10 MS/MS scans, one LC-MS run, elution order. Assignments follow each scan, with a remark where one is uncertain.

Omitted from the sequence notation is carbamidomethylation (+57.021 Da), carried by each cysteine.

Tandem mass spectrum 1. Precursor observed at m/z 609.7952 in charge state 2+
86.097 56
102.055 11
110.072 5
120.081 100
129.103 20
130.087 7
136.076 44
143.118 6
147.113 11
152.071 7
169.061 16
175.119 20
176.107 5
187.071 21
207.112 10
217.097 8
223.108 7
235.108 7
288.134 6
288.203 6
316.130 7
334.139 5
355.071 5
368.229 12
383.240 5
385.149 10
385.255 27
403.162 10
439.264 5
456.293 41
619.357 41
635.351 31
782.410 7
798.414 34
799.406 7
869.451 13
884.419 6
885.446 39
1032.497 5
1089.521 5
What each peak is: nothing assigned
Rank 1: no confident match

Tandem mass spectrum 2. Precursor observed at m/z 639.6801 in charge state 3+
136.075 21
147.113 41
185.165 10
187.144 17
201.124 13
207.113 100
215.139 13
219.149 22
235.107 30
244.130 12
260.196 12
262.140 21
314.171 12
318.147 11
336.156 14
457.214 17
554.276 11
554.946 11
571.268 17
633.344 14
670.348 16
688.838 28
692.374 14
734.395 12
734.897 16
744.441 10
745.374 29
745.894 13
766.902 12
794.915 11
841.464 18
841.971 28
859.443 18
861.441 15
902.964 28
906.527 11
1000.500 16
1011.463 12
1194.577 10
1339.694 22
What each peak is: 136.075 imm. Y | 147.113 y1+ | 187.144 internal TI-CO | 207.113 a2+ | 215.139 internal TI | 235.107 b2+ | 244.130 y2-H2O+ | 262.140 y2+ | 318.147 b3-H2O+ | 336.156 b3+ | 633.344 prec-H2O+++ | 670.348 y11++ | 734.395 y12++ | 734.897 y12++ isotope | 841.464 y14++ | 841.971 y14++ isotope | 1000.500 y8+ | 1339.694 y11+
Rank 1: SFTIKPNKGEYYLLDK isolated at M+1
ID confidence: 90%
Modified residues: none
Theoretical neutral mass: 1915.0091 Da
Stretches of unproven order: S1-F2, P6-K8, G9-L14

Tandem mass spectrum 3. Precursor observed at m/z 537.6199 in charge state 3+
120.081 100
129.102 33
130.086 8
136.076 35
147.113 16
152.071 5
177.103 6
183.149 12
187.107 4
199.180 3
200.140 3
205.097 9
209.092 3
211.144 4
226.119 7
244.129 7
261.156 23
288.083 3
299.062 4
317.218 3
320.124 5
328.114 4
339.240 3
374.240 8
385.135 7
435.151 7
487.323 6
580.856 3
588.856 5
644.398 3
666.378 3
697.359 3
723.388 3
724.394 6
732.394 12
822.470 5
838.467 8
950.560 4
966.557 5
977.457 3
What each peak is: 120.081 imm. F | 129.102 y1-H2O+ | 130.086 y1-NH3+ | 136.076 imm. Y | 147.113 y1+ | 177.103 a2+ | 200.140 internal KA | 205.097 b2+ | 244.129 y2-NH3+ | 261.156 y2+ | 288.083 internal GDD | 320.124 b3+ | 374.240 y3+ | 435.151 b4+ | 487.323 y4+ | 588.856 y10++ | 723.388 y13-H2O++ | 732.394 y13++ | 822.470 y7+ | 950.560 y8+
Rank 1: FGDDP[Oxidation]IKATYLINK
ID confidence: 55%

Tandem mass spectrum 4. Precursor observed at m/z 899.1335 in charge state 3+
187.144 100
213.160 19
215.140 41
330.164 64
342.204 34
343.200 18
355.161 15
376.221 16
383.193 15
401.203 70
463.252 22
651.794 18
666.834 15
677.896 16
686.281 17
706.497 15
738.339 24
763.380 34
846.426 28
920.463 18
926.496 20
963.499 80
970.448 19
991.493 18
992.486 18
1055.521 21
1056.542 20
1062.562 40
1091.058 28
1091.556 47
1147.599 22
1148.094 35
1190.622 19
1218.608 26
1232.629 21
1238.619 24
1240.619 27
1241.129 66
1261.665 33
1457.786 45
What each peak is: 187.144 a2+ | 215.140 b2+ | 330.164 b3+ | 376.221 y3+ | 383.193 b4-H2O+ | 401.203 b4+ | 463.252 y4+ | 763.380 y6+ | 926.496 y16++ | 963.499 y8+ | 1055.521 y18++ | 1062.562 y9+ | 1091.058 y19++ | 1091.556 y19++ isotope | 1147.599 y20++ | 1148.094 y20++ isotope | 1190.622 y10+ | 1240.619 y22++ | 1241.129 y22++ isotope | 1261.665 y11+ | 1457.786 y13+
Rank 1: TLDAIAEEHEKPVAQVSINWSTQK isolated at M+1
ID confidence: 99%
Modified residues: none
Theoretical neutral mass: 2693.3661 Da
Stretches of unproven order: T1-L2, H9-K11, P12-V13, S17-I18, N19-W20, T22-K24

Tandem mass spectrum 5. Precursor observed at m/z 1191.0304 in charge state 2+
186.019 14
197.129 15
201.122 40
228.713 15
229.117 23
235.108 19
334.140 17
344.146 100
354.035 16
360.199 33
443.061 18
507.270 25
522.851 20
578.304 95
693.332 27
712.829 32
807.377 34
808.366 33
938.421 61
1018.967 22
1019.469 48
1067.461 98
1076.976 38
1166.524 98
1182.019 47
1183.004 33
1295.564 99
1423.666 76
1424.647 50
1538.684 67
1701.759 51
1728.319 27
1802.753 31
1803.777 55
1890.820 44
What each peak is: 201.122 a2+ | 229.117 b2+ | 235.108 internal FS | 334.140 internal DAF | 344.146 b3+ | 360.199 y4+ | 507.270 y5+ | 578.304 y6+ | 693.332 y7+ | 807.377 y8+ | 938.421 y9+ | 1018.967 y18++ | 1019.469 y18++ isotope | 1067.461 y10+ | 1166.524 y11+ | 1182.019 prec-NH3++ | 1295.564 y12+ | 1423.666 y13+ | 1424.647 b12-H2O+ | 1538.684 y14+ | 1701.759 y15+ | 1802.753 b15+
Rank 1: DIDFSTYDKEVEMNDAFGAGR isolated at M+1
ID confidence: 99%
Modified residues: none
Theoretical neutral mass: 2379.0325 Da
Stretches of unproven order: D1-I2, F4-T6, G18-R21

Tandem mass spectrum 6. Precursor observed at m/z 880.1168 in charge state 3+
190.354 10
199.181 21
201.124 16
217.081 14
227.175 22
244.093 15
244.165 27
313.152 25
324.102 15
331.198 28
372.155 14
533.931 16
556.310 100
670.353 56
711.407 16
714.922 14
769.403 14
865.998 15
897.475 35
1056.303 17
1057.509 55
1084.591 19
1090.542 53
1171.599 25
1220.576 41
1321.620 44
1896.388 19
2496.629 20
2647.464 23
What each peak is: 199.181 a2+ | 217.081 internal TD | 227.175 b2+ | 244.093 internal NE | 244.165 y2+ | 313.152 internal PQS | 324.102 internal YC | 331.198 y3+ | 556.310 y5+ | 670.353 y6+ | 711.407 b6+ | 897.475 y8+ | 1057.509 y9+ | 1090.542 b9+ | 1220.576 y10+ | 1321.620 y11+
Rank 1: LLNEQLYTDLLTYCNLNPQSPK isolated at M+1
ID confidence: 99%
Modified residues: only the fixed ones
Theoretical neutral mass: 2636.3156 Da
Stretches of unproven order: N3-L6, Y7-D9, N15-L16, P18-Q19, P21-K22

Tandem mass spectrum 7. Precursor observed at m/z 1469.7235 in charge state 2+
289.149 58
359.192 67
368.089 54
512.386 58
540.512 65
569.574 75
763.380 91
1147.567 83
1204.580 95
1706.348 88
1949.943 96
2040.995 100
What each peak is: 359.192 internal TTGV | 763.380 y6+ | 1147.567 y10+ | 1204.580 b11+ | 1949.943 y17+
Rank 1: ITTGVKDICTDCDLVVEAAIENMEIK isolated at M+1
ID confidence: 60%

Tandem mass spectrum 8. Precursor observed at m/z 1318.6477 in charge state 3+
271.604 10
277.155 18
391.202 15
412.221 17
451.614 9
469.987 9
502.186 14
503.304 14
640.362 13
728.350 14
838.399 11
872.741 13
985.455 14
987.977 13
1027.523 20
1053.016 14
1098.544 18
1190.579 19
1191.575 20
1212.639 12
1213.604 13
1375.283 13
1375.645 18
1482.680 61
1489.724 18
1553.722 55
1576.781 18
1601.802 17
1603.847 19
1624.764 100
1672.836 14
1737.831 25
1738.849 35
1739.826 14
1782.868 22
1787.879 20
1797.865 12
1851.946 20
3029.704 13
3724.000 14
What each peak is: 277.155 b2+ | 391.202 b3+ | 412.221 internal PGEK | 503.304 y4+ | 640.362 y5+ | 1027.523 y8+ | 1190.579 y9+ | 1191.575 b22-H2O++ | 1375.645 b12+ | 1482.680 y11+ | 1553.722 y12+ | 1601.802 b14+ | 1624.764 y13+ | 1672.836 b15+ | 1737.831 y14+ | 1738.849 y14+ isotope | 1787.879 b16+
Rank 1: YLNPGEKPEAEFLLADGEELIAAYEYCNLHGLWK isolated at M+1
ID confidence: 90%
Modified residues: only the fixed ones
Theoretical neutral mass: 3951.9029 Da
Stretches of unproven order: Y1-L2, P4-F12, G17-L20, Y24-E25, C27-L29, G31-K34

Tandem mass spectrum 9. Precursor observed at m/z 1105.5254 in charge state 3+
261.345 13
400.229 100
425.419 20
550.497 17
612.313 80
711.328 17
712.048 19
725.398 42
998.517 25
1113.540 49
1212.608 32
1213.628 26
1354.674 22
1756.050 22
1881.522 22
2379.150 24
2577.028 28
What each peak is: 400.229 y3+ | 612.313 y5+ | 725.398 y6+ | 998.517 y8+ | 1113.540 y9+ | 1212.608 y10+ | 1354.674 y12+
Rank 1: ALEDPNSEWGDKIMELMAAVDSWIPDPQR isolated at M+1
ID confidence: 85%
Modified residues: none
Theoretical neutral mass: 3312.5431 Da
Stretches of unproven order: A1-M17, S22-W23, P25-D26, P27-R29

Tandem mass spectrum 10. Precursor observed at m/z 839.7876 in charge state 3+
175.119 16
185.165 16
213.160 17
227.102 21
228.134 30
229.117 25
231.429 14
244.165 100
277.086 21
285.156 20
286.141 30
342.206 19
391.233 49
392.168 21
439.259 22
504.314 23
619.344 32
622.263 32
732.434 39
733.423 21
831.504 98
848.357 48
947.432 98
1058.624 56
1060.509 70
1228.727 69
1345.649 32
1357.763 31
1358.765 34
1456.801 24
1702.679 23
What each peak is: 185.165 internal VL-CO | 213.160 internal VL | 227.102 internal PE | 228.134 internal LN | 229.117 internal EV | 244.165 y2+ | 277.086 internal M[Oxidation]E | 285.156 internal GLN | 286.141 internal VEG | 342.206 internal EVL | 391.233 y3+ | 392.168 b3+ | 439.259 internal PEVL | 504.314 y4+ | 619.344 y5+ | 622.263 b5+ | 732.434 y6+ | 831.504 y7+ | 848.357 b7+ | 947.432 b8+ | 1058.624 y9+ | 1060.509 b9+ | 1228.727 y11+ | 1345.649 b12+ | 1357.763 y12+ | 1358.765 y12+ isotope
Rank 1: IMM[Oxidation]ETPEVLVEGLNIVLDLFPK isolated at M+1
ID confidence: 65%
Alternatives: IM[Oxidation]METPEVLVEGLNIVLDLFPK isolated at M+1 (30%)
Localization is not certain.

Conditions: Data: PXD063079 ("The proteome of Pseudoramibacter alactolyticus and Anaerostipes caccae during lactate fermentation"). The study covers Anaerostipes caccae and Pseudoramibacter alactolyticus. Conditions of this sample: material: cells; time: mid-exponential phase. enzyme=trypsin. Precursors were fragmented using HCD; instrument: Q Exactive.